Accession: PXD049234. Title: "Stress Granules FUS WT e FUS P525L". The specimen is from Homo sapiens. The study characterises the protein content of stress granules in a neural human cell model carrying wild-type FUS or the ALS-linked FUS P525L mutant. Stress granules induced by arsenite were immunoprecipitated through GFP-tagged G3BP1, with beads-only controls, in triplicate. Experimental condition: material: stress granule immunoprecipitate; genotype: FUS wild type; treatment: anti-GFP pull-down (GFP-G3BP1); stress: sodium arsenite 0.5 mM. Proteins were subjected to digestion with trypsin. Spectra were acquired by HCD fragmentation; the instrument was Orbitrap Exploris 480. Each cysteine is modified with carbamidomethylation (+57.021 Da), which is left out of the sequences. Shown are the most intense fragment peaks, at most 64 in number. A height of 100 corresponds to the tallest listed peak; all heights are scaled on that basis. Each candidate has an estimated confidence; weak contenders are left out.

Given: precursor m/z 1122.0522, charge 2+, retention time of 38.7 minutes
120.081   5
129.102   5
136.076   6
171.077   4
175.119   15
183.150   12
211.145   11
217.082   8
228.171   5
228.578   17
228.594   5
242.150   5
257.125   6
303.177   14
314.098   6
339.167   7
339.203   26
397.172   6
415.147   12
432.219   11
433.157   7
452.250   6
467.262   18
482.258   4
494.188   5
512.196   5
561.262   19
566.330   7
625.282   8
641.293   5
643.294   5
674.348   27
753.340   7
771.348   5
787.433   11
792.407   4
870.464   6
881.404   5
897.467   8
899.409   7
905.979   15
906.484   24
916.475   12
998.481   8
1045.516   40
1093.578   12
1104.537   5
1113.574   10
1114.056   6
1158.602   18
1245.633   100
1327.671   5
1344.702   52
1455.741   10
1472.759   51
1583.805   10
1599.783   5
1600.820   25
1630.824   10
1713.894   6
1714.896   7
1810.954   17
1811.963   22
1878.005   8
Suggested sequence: ESDTPLQQVSIEEILEEQR (near certain, 99%)
Modified residues: none
Monoisotopic mass: 2242.0965 Da
Mass error: -3.0 ppm
Intensity explained: 83%
Backbone bonds with an ion: 16 of 18
Source protein: U6 snRNA-associated Sm-like protein LSm1 (LSM1, O15116)
Species: Homo sapiens
Stretches of unproven order: E1-S2, D3-T4
Interpreted peaks:
y1: 175.119
internal PL-CO: 183.150
internal PL: 211.145
b2: 217.082
internal LQ: 242.150
internal QQ: 257.125
y2: 303.177
b3-H2O: 314.098
internal PLQ: 339.203
b4-H2O: 415.147
y3: 432.219
b4: 433.157
internal PLQQ: 467.262
b5-H2O: 512.196
y4: 561.262
internal PLQQV: 566.330
b6-H2O: 625.282
b6: 643.294
y5: 674.348
b7-H2O: 753.340
b7: 771.348
y6: 787.433
y13-NH3^2: 792.407
b8-H2O: 881.404
y15-NH3^2: 897.467
b8: 899.409
y15^2: 905.979
y15^2 13C: 906.484
y7: 916.475
b9: 998.481
y8: 1045.516
y9: 1158.602
y10: 1245.633
y11-NH3: 1327.671
y11: 1344.702
y12-NH3: 1455.741
y12: 1472.759
y13-NH3: 1583.805
y13: 1600.820
y14: 1713.894
y14 13C: 1714.896
y15: 1810.954
y15 13C: 1811.963